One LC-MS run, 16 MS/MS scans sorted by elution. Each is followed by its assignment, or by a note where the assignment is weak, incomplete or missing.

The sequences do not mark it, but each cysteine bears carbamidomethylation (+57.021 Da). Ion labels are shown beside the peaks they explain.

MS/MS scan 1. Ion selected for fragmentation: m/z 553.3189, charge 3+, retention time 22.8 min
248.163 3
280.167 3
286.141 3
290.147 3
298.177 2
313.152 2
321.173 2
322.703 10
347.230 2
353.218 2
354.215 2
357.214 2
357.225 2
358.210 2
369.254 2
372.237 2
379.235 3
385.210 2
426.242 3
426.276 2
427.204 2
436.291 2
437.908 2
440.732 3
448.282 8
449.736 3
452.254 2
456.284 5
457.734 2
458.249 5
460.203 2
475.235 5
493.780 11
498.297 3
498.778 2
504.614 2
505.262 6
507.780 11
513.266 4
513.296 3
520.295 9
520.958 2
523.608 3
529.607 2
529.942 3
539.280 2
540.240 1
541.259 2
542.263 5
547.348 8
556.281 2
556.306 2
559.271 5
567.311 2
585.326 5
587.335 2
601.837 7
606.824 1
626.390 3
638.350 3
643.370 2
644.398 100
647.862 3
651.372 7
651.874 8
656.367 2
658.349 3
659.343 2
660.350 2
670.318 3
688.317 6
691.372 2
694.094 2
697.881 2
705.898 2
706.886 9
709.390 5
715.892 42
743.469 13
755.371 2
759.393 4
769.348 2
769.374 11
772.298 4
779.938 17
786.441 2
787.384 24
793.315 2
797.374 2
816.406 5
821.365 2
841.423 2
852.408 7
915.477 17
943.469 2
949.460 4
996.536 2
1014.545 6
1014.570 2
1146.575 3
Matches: no reliable match
Neutral mass: 1656.935 Da

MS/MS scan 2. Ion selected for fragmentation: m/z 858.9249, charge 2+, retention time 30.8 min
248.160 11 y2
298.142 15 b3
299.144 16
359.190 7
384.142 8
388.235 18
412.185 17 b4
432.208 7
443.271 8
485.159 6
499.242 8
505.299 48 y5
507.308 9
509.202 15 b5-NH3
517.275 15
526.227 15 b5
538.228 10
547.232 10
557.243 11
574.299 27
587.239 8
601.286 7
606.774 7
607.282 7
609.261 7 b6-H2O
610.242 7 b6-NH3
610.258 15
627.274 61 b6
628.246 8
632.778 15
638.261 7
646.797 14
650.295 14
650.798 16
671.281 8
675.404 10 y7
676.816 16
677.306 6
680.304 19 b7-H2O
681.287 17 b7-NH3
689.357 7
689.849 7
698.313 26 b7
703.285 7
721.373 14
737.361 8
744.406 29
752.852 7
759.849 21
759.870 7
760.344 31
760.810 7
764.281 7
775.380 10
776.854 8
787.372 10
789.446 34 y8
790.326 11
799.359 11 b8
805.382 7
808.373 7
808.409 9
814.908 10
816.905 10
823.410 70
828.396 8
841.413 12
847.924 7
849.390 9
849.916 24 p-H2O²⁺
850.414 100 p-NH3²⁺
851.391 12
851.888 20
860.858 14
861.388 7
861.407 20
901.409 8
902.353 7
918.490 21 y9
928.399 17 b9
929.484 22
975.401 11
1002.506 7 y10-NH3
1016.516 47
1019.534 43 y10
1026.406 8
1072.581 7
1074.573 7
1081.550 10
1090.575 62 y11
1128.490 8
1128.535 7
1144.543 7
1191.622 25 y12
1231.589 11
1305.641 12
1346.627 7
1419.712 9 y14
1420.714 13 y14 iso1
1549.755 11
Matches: {"S(-18.01)VENNTATENAVSAVTK": "55%", "SVE(-18.01)NNTATENAVSAVTK": "35%"}
The peaks do not settle the modification site.
Neutral mass: 1715.835 Da

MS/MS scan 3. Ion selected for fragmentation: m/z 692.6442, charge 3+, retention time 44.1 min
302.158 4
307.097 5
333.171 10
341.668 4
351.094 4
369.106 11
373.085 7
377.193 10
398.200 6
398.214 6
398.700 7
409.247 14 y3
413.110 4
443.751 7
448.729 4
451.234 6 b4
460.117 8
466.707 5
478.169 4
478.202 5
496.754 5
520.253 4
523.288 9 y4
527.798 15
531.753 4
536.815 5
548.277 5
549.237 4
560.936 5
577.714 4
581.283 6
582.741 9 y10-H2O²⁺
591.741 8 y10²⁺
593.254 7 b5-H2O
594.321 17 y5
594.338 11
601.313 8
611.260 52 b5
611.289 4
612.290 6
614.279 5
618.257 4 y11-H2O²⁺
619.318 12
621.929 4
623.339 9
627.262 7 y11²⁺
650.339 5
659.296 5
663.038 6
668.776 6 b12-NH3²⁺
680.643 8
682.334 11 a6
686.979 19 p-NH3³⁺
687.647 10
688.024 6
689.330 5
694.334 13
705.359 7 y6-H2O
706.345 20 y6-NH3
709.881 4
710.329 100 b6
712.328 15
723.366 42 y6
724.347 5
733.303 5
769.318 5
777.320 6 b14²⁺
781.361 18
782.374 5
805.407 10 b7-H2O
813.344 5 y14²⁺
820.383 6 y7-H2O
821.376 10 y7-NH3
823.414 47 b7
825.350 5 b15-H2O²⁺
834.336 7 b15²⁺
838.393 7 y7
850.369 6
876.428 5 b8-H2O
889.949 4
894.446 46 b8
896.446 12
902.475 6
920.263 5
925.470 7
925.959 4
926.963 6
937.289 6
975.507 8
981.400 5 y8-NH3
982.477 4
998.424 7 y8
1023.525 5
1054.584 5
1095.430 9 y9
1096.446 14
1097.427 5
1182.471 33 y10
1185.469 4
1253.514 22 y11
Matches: {"EAHLCVLASN(-17.03)CDEANYVK": "75%"}
Neutral mass: 2074.911 Da

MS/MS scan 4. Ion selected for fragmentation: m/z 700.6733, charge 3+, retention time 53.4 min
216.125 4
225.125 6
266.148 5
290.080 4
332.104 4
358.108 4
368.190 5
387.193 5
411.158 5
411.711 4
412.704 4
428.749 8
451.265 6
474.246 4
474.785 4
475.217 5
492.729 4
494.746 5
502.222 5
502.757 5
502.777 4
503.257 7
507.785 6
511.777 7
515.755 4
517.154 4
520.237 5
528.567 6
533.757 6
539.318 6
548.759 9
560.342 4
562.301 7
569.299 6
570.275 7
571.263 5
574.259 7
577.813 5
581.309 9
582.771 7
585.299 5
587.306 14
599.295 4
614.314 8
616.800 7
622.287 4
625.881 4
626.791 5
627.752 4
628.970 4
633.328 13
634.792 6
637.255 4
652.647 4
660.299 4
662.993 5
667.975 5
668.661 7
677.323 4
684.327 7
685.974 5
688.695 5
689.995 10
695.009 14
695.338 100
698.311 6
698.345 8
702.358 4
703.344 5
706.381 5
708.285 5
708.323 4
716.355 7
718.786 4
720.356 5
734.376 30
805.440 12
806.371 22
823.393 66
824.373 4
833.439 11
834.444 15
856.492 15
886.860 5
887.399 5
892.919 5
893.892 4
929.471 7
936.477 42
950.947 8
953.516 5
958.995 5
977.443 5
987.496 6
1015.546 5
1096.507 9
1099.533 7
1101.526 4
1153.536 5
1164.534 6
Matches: no peptide assigned
Neutral mass: 2098.998 Da

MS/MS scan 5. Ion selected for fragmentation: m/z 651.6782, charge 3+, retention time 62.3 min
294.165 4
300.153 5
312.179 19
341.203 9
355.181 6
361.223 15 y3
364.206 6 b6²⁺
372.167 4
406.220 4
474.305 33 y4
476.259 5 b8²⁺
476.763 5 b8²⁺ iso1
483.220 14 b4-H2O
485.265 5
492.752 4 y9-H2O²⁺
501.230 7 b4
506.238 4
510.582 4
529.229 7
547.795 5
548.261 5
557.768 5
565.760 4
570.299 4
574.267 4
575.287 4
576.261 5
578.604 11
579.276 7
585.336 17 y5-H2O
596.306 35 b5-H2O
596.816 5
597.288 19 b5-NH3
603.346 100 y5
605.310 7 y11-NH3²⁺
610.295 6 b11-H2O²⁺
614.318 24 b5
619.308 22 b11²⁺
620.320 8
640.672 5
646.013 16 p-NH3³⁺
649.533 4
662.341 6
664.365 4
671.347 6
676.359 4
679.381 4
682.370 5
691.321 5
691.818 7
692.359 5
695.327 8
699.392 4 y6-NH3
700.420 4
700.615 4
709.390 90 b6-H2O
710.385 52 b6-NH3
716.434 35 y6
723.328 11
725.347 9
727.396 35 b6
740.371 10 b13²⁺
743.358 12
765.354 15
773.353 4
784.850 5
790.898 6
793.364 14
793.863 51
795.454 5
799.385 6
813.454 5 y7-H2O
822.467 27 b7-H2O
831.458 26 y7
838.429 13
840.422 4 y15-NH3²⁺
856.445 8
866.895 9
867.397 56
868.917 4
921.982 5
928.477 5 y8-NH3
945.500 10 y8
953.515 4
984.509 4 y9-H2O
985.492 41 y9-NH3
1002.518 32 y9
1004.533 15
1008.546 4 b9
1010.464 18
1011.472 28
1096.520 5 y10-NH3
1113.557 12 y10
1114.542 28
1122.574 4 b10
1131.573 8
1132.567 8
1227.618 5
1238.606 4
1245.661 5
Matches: {"QKDELILE(-18.01)GNDIELVSR": "80%"}
Neutral mass: 1952.013 Da

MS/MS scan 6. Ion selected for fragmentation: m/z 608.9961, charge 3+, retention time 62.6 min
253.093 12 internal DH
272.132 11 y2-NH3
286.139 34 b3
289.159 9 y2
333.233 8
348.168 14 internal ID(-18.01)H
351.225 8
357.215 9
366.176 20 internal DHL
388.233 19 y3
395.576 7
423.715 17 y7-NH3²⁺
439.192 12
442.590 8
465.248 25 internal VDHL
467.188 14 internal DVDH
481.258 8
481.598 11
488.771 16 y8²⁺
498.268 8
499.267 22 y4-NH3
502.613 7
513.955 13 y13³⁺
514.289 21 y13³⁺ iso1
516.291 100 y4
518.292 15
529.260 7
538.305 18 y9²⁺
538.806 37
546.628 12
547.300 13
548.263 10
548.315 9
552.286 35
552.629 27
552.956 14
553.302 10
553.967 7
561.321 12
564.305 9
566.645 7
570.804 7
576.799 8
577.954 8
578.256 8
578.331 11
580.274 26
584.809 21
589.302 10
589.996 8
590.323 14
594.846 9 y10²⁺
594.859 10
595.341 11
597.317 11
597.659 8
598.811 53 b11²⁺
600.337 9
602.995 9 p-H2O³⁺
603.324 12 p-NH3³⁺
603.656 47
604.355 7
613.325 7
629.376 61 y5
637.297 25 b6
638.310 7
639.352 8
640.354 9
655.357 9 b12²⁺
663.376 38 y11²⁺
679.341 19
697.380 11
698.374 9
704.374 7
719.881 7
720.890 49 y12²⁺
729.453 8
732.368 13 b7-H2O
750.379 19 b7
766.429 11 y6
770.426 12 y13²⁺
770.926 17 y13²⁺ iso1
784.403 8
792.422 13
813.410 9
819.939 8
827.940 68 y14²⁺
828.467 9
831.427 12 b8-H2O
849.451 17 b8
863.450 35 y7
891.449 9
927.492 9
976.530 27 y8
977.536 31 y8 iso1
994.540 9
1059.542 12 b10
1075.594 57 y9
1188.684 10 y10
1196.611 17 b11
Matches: {"GLDVDHLVID(-18.01)HIQVNR": "90%"}
Modifications: dehydration on D10 | Precursor error: +1.2 ppm | Neutral mass: 1823.966 Da

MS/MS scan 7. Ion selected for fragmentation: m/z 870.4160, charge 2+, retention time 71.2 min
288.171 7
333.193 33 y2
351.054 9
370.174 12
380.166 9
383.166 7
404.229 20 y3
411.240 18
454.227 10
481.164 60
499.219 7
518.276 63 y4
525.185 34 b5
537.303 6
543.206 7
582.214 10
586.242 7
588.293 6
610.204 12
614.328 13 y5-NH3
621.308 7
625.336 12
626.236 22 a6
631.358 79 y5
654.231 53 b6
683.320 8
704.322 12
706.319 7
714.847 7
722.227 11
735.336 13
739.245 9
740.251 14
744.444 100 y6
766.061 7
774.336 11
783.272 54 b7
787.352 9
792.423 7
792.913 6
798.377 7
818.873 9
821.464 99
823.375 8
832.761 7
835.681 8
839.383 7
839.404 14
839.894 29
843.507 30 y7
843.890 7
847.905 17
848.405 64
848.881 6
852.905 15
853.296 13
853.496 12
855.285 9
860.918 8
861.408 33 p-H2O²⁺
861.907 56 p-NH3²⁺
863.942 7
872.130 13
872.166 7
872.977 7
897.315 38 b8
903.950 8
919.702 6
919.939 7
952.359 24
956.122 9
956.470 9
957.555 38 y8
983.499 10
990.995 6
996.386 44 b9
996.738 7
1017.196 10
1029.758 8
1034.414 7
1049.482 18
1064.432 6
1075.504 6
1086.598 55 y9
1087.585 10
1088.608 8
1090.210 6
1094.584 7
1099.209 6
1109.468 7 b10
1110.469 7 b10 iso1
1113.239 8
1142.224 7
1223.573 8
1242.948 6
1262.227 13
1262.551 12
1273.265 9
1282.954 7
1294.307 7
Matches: {"LNGTDEENVILNAWK with an aluminium ion in place of three protons (+23.958 Da) (unlocalised)": "90%"}
Neutral mass: 1738.817 Da

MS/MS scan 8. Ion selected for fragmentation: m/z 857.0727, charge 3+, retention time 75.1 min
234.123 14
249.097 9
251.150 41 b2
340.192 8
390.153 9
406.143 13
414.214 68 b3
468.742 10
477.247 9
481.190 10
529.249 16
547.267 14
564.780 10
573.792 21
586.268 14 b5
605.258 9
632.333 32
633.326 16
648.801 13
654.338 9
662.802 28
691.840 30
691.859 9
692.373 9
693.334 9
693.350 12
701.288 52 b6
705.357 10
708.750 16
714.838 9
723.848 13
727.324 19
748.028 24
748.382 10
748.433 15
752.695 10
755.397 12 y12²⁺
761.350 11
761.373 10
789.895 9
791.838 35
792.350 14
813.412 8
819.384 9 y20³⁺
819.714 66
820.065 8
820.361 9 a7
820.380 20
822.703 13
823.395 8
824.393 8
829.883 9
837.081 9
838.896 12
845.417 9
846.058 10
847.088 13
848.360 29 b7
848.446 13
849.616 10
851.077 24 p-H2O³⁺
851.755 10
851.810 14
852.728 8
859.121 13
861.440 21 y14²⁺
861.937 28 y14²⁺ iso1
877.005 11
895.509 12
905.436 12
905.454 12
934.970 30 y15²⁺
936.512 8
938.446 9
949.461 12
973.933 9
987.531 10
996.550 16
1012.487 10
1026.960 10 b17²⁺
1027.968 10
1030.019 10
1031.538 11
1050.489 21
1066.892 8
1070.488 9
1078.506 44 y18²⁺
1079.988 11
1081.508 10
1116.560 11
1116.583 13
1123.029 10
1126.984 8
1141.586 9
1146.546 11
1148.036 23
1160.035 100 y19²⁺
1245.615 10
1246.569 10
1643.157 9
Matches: {"LHYGDDFPDIHEELLET(+27.99)LQEK": "30%"}
Neutral mass: 2568.196 Da

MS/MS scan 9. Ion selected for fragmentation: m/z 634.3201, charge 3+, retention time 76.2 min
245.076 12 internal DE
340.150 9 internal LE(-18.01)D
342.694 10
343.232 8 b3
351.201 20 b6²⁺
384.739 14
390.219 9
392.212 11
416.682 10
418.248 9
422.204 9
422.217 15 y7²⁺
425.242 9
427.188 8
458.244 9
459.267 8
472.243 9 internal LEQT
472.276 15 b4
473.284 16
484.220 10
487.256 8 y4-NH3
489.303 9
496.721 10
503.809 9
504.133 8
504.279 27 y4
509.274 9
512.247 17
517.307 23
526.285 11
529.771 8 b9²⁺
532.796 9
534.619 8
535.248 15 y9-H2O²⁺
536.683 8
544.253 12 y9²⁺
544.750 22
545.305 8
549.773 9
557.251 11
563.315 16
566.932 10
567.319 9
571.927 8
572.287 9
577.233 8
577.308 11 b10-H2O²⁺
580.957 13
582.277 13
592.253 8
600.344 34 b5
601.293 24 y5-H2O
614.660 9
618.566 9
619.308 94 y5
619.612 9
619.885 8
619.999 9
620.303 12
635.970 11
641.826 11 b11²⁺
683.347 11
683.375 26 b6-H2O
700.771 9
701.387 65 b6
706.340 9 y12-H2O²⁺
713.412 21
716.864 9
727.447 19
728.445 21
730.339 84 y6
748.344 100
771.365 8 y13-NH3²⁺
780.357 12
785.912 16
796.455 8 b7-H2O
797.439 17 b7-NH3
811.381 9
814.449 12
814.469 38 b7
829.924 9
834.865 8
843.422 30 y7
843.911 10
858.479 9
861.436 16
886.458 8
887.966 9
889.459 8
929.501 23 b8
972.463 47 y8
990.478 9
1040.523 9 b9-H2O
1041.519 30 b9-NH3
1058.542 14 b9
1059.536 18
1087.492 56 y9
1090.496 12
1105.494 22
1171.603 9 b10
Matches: {"TKLEQTLDELE(-18.01)DSLER": "60%", "TKLEQTLDE(-18.01)LEDSLER": "5%"}
The peaks do not settle the modification site.
Neutral mass: 1899.938 Da

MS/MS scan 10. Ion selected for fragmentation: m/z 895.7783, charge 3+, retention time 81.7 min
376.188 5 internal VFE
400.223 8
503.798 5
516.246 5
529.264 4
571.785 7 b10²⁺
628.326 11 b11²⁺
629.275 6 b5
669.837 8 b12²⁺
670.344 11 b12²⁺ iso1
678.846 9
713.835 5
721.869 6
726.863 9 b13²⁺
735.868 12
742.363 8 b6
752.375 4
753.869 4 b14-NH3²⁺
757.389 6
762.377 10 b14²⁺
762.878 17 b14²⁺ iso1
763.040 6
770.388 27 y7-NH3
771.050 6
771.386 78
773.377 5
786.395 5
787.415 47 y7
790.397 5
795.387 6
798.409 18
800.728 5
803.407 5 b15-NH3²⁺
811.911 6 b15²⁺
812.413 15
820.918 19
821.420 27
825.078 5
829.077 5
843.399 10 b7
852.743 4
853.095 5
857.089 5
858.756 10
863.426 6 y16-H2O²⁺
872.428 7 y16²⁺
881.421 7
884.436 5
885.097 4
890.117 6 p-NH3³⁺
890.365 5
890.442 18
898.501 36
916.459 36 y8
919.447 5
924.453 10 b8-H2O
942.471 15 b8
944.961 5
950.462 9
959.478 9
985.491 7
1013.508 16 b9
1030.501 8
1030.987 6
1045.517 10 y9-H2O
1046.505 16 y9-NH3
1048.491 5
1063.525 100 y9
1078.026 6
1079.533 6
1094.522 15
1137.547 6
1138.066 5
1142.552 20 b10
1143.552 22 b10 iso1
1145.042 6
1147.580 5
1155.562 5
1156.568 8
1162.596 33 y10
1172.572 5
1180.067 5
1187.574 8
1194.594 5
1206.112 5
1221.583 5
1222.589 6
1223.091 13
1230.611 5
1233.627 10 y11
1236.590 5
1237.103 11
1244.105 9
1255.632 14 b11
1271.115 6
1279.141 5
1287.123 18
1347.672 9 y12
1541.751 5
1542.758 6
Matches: {"AYHEQLTVAEIT(-18.01)NAVFEPANQMVK": "90%"}
Modifications: dehydration on T12 | Precursor error: -5.1 ppm | Neutral mass: 2684.313 Da

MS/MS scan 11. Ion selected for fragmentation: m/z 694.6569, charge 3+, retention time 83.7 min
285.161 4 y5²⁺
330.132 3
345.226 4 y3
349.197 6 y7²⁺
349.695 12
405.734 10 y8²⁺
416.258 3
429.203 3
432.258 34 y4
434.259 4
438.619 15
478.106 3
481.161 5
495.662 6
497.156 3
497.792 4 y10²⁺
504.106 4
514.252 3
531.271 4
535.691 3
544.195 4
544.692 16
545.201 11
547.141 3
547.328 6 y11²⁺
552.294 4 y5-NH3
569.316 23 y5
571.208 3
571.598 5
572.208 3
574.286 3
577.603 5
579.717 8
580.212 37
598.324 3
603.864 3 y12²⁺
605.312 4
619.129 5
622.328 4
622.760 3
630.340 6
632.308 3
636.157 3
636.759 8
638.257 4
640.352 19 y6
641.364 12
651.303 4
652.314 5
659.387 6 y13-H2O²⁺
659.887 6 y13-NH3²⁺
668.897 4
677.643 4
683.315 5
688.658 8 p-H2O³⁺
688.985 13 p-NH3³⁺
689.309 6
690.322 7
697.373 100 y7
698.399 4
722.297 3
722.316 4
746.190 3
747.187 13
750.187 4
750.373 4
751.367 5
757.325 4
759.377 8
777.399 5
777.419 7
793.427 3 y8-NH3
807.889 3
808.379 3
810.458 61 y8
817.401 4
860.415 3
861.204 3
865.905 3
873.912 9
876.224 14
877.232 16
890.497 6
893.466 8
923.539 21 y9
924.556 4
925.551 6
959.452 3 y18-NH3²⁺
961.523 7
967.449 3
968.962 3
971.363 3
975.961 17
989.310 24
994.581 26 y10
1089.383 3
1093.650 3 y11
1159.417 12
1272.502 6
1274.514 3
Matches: {"M(+15.99)GFNDQEIVALIGAHSLGR + a calcium ion in place of two protons (+37.947 Da) (site open)": "90%"}
Neutral mass: 2080.949 Da

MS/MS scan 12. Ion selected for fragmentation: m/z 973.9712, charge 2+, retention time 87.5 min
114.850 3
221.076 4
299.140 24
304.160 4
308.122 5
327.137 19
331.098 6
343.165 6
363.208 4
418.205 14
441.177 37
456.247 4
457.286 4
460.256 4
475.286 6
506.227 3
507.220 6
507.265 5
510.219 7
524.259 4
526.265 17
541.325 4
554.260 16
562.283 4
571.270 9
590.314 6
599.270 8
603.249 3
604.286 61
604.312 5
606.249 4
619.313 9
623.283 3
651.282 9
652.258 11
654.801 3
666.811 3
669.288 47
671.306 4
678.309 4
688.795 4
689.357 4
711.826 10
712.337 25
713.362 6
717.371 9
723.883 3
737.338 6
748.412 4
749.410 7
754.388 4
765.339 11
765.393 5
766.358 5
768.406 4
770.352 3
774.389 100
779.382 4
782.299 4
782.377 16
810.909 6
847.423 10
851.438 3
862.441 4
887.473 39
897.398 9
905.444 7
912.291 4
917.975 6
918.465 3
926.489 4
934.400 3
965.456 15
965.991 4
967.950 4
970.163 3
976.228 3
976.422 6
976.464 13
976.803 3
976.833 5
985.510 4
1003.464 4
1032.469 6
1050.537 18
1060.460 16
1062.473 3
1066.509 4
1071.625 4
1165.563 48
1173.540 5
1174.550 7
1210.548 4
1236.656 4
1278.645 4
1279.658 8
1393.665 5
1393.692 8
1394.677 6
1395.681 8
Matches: not identified
Neutral mass: 1945.928 Da

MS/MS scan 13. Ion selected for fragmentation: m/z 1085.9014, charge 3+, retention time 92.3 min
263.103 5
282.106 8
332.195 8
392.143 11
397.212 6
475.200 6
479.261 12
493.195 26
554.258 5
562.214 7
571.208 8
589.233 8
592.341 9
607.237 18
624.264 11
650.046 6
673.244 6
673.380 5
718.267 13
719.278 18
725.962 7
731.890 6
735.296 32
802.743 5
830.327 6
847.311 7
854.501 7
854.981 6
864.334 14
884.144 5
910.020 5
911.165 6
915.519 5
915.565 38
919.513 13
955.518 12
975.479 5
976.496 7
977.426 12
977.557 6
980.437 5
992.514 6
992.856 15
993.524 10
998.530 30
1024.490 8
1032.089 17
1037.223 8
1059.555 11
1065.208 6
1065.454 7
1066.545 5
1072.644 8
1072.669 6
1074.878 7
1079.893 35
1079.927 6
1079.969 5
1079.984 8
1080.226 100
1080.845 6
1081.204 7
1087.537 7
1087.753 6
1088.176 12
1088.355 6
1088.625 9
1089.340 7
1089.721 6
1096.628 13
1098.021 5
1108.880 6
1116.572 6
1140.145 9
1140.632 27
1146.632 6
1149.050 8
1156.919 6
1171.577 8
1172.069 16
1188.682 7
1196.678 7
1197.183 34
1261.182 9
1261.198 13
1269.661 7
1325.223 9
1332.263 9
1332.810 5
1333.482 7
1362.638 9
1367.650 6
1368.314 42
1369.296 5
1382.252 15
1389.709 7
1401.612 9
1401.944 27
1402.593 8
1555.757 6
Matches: unknown
Neutral mass: 3254.682 Da

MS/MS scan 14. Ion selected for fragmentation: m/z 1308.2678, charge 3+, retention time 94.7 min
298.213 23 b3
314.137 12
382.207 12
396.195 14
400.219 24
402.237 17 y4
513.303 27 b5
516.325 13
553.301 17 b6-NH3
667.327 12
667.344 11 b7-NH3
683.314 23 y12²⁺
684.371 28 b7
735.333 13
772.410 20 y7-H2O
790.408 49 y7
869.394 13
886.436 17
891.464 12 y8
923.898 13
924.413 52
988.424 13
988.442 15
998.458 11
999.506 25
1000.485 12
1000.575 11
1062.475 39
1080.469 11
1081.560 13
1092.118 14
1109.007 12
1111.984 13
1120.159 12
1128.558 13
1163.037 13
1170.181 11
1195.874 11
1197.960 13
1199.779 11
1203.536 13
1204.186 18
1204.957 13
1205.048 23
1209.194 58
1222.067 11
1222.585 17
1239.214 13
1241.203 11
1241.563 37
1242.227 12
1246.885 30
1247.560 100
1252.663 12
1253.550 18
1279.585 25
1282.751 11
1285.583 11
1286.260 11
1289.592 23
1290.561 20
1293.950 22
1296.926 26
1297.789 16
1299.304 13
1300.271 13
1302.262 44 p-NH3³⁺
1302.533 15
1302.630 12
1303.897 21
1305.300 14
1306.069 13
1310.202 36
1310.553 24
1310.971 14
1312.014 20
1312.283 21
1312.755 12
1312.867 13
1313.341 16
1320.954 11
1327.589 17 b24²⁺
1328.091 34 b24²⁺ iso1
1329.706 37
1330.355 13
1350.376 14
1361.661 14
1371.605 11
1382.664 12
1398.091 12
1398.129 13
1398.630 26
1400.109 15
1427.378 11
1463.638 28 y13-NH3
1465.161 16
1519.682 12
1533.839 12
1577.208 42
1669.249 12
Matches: {"ALINTGNNDVEAAMNWVFEHQSDPDFDTPYQAPSK selected as M+1": "25%", "ALINTGNNDVEAAMN(+0.98)WVFEHQSDPDFDTPYQAPSK": "5%"}
Neutral mass: 3921.782 Da (M+1 peak)

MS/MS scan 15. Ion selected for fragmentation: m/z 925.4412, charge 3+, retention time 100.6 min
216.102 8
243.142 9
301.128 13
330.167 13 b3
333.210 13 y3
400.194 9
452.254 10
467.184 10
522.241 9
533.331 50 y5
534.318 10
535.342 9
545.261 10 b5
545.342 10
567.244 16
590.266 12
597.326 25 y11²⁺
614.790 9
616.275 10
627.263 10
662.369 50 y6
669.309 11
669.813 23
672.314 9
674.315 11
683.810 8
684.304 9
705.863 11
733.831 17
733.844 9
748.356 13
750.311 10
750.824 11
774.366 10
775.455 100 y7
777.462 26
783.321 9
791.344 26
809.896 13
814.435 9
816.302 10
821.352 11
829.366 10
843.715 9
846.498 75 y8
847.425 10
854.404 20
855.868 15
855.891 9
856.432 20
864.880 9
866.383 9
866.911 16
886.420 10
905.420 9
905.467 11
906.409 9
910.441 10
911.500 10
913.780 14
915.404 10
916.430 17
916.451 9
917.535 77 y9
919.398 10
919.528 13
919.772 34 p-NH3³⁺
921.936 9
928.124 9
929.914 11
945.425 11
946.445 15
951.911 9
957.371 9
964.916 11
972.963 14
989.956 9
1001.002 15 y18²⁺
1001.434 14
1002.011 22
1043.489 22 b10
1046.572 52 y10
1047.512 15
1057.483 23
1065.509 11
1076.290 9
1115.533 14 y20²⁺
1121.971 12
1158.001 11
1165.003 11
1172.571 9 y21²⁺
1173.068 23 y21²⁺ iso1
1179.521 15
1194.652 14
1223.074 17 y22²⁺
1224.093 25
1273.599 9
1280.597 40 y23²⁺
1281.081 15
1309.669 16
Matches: {"TLDTNNDGLVNWTDFEAAIESIVSK with a sodium ion in place of a proton (+21.982 Da) (unlocalised)": "90%"}
Neutral mass: 2773.302 Da

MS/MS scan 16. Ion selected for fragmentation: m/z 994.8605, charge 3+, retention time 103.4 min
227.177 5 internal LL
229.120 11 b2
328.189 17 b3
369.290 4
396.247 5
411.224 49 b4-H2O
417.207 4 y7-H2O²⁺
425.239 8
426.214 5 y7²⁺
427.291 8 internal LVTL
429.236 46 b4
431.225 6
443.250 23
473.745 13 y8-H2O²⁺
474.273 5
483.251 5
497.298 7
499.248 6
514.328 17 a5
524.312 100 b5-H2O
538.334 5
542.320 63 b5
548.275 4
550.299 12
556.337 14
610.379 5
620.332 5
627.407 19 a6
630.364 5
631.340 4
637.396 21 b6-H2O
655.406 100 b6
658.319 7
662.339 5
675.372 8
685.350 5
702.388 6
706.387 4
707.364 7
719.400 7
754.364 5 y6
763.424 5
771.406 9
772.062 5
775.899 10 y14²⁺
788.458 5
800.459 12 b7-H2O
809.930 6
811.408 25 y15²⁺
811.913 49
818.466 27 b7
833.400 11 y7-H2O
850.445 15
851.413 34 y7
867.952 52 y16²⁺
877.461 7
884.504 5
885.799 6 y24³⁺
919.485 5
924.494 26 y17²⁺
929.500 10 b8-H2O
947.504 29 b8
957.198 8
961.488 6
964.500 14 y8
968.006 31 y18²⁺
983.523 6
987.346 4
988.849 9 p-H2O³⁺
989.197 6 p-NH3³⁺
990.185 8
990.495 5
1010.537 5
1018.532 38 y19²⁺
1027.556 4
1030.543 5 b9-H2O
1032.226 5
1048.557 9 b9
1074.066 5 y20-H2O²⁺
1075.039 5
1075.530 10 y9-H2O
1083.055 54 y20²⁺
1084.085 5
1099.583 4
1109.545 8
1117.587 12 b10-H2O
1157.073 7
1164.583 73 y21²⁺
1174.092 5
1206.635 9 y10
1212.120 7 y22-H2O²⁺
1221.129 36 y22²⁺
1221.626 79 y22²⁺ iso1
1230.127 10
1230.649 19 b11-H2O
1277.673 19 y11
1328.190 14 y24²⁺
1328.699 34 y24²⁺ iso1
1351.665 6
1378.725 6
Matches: {"DLVTLLYETSLLAS(-18.01)GFALELPQQHADR": "75%", "DLVTLLYETSLLASGFALE(-18.01)LPQQHADR": "10%"}
The peaks do not settle the modification site.
Neutral mass: 2981.560 Da

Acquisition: The analysed material came from Adineta vaga. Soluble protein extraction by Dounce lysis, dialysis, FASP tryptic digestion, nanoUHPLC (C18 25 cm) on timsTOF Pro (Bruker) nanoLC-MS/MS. Conditions of this sample: material: whole animal soluble protein extract. Peptides were produced with trypsin as the protease. Measured on timsTOF Pro.